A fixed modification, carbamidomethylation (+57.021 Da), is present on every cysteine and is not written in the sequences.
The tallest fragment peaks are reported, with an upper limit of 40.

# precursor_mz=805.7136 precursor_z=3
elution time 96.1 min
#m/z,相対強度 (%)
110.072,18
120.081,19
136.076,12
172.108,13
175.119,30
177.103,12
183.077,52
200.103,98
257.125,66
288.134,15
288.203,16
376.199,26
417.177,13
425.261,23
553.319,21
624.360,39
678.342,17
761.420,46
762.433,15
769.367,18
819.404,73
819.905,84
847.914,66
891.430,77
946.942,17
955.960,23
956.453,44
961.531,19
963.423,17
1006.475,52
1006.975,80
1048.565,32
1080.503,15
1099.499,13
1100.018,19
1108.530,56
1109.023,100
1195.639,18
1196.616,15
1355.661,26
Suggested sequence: AQGFTESGPGQCFSSLHAQHLR (high, 99%)
Mods: only the fixed ones | Chemical formula: C103H155N33O33S | Calculated mass: 2414.1186 Da | Error: +0.2 ppm | Bond coverage: 17 of 21
Marked peaks: 110.072 [Imm-H]; 120.081 [Imm-F]; 172.108 [a2]; 175.119 [y1]; 183.077 [b2-17]; 200.103 [b2]; 257.125 [b3]; 288.203 [y2]; 425.261 [y3]; 553.319 [y4]; 624.360 [y5]; 678.342 [y11^2]; 761.420 [y6]; 819.404 [y14^2]; 819.905 [y14^2 isotope]; 847.914 [y15^2]; 891.430 [y16^2]; 946.942 [y17-18^2]; 955.960 [y17^2]; 961.531 [y8]; 1006.475 [y18^2]; 1006.975 [y18^2 isotope]; 1048.565 [y9]; 1100.018 [y20-17^2]; 1108.530 [y20^2]; 1109.023 [y20^2 isotope]; 1195.639 [y10]; 1355.661 [y11]

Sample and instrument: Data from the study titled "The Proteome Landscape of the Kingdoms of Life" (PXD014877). Sample details: organism: Gallus gallus; fraction: high-pH fraction 7. Protease: trypsin. Peptides were fragmented with HCD and the spectra were recorded on Q Exactive.